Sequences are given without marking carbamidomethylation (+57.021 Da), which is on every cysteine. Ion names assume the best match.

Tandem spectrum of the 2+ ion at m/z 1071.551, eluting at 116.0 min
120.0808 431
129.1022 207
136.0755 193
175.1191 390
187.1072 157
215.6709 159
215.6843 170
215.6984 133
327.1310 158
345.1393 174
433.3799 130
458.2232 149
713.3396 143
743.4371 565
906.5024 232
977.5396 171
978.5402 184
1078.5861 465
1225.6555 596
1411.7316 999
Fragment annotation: y1+ (175.1191), y7+ (743.4371), y8+ (906.5024), y9+ (977.5396), y10+ (1078.5861), y11+ (1225.6555), y12+ (1411.7316), b4+ (345.1393), b5+ (458.2232), b4-H2O+ (327.1310), b8-H2O+ (713.3396), internal-SV (187.1072), Imm-F (120.0808), Imm-Y (136.0755), y9+ isotope (978.5402)
Proposed sequence: DASALSSVWFTAYPASIVTR
Probability correct: 0.90
Competing matches: none found
Monoisotopic mass: 2141.0793 Da | Explained intensity: 86% | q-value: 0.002

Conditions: The proteins had been digested by trypsin. Data acquired on Q Exactive HF.